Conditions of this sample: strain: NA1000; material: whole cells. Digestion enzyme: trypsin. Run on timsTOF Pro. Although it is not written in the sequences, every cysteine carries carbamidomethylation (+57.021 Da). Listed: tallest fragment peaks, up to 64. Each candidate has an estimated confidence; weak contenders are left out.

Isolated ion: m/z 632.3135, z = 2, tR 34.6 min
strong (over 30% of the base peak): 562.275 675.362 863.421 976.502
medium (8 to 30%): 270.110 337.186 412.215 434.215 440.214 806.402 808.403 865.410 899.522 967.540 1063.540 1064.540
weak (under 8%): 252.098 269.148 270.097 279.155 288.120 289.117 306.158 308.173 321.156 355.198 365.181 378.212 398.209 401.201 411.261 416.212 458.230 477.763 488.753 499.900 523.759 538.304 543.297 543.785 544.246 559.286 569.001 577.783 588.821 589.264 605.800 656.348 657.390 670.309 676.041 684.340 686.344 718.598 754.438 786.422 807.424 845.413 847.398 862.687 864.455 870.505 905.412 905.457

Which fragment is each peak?
306.158 -> y2 +MR; 434.215 -> y3 +Q; 562.275 -> y4 +Q; 675.362 -> y5 +L; 806.402 -> y6 +M; 863.421 -> y7 +G; 976.502 -> y8 +I; 488.753 -> y8++; 1063.540 -> y9 +S; 288.120 -> b3 +EAS; 401.201 -> b4 +I; 458.230 -> b5 +G; 589.264 -> b6 +M; 523.759 -> y9-NH3++; 559.286 -> y10-NH3++; 270.110 -> b3-H2O; 440.214 -> b5-H2O; 684.340 -> b7-H2O; 1064.540 -> y9 isotope

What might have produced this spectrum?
{"EASIGMLQQMR": "secure"}